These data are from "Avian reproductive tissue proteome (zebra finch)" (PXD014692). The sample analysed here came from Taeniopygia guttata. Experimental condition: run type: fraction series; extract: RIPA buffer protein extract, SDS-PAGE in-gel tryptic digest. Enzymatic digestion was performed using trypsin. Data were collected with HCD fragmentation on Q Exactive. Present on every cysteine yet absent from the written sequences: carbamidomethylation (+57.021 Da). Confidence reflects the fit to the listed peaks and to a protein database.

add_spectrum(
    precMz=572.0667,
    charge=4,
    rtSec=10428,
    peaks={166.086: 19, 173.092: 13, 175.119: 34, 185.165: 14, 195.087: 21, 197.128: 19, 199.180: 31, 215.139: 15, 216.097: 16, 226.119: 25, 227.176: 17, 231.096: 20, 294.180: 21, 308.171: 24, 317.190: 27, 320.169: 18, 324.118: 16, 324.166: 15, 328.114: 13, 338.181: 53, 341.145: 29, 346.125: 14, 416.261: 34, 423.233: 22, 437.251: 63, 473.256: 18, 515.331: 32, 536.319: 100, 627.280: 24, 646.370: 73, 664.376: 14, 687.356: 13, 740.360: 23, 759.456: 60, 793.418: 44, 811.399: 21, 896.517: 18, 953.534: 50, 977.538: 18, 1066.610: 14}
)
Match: ISHVVPQDTELLGHLMVVAAR (very strong)
Modified residues: none | Theoretical neutral mass: 2284.2362 Da | Error: +0.7 ppm | Intensity explained: 74% | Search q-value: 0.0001 | Protein match: Histidine triad nucleotide binding protein 2 (HINT2, H0YUB3) | Taxon: Taeniopygia guttata | Precursor neutral mass: 2284.238 Da | Order taken from the database: I1-H3, P6-L11
Peaks accounted for: 175.119 -> y1 | 195.087 -> GH internal | 197.128 -> VP internal | 199.180 -> LL-28 internal | 226.119 -> PQ internal | 227.176 -> LL internal | 231.096 -> TE internal | 308.171 -> LGH internal | 317.190 -> y3 | 320.169 -> b3-18 | 324.166 -> SHV internal | 328.114 -> DTE-18 internal | 338.181 -> b3 | 341.145 -> PQD internal | 346.125 -> DTE internal | 416.261 -> y4 | 423.233 -> SHVV internal | 437.251 -> b4 | 515.331 -> y5 | 536.319 -> b5 | 646.370 -> y6 | 759.456 -> y7 | 896.517 -> y8 | 953.534 -> y9 | 1066.610 -> y10
Another precursor seems to contribute: RPPLAEELALSMDFK (3+), giving 294.180 -> y2 | 627.280 -> y5 | 664.376 -> b6 | 740.360 -> y6 | 793.418 -> b7 | 811.399 -> y7 | 977.538 -> b9